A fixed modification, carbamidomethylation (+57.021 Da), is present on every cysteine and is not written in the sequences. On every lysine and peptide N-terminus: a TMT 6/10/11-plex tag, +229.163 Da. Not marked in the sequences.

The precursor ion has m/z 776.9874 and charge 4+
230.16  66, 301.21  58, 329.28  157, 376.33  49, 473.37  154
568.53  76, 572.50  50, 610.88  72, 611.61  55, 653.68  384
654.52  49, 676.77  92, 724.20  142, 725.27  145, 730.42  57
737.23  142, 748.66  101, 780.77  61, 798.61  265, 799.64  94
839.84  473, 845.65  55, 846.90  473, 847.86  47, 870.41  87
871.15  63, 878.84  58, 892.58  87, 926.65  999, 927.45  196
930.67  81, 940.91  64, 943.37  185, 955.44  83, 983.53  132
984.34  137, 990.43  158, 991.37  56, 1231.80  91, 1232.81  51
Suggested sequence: VPAAPPTKPEIPPPKVPEVPK, 99%
Modifications: only the fixed ones
Backbone bonds with an ion: 13 of 20
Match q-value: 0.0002
Protein's organism: Mus musculus
Fragment annotation: y1 = 376.33; y2 = 473.37; y3 = 572.50; y5 = 798.61; y8++ = 676.77; y9++ = 725.27; y13++ = 943.37; y17+++ = 846.90; y18+++ = 870.41; b1 = 329.28; b4 = 568.53; b8++ = 610.88; b10++ = 724.20; b11++ = 780.77; b15+++ = 737.23; a1 = 301.21; y5 isotope = 799.64

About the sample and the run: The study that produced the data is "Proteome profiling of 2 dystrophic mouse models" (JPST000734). Sample source (organism): Mus musculus. Sample details: strain: C57BL/6 background; material: tibialis anterior muscle; health: mixed: healthy and Duchenne muscular dystrophy models; time: 16 weeks of age; multiplexed genotypes: wild type, mdx, mdx52 (3 mice each). Protease used: trypsin. Fragment spectra were generated by CID and measured on Q Exactive. Fragment m/z values are accurate only to about 0.5.